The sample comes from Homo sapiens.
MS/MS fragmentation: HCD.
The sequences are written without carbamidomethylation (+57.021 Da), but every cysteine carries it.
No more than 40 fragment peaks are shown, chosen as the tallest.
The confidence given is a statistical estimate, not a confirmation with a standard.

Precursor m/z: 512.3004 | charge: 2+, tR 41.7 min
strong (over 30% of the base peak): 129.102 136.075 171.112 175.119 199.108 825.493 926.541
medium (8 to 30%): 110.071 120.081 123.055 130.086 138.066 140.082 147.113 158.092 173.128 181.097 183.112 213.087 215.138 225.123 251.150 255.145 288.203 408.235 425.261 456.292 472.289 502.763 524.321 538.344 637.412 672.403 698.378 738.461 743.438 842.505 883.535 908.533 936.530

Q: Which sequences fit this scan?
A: PTSTVIHIR
Estimated probability: 99%

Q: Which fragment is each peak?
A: 825.493 y7 | 175.119 y1 | 926.541 y8 | 171.112 a2 | 199.108 b2 | 538.344 y4 | 110.071 imm H | 288.203 y2 | 738.461 y6 | 425.261 y3 | 637.412 y5 | 181.097 b2-H2O | 251.150 int IH | 408.235 y3-NH3 | 158.092 y1-NH3 | 908.533 y8-H2O

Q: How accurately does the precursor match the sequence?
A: With a calculated m/z of 512.3009, the error comes to -1.0 ppm.

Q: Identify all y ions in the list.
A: y1, y2, y3, y4, y5, y6, y7 and y8.

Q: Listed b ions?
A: b2.

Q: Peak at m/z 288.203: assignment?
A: That's y2 at m/z 288.203, in other words the last 2 residues (IR), charge 1+.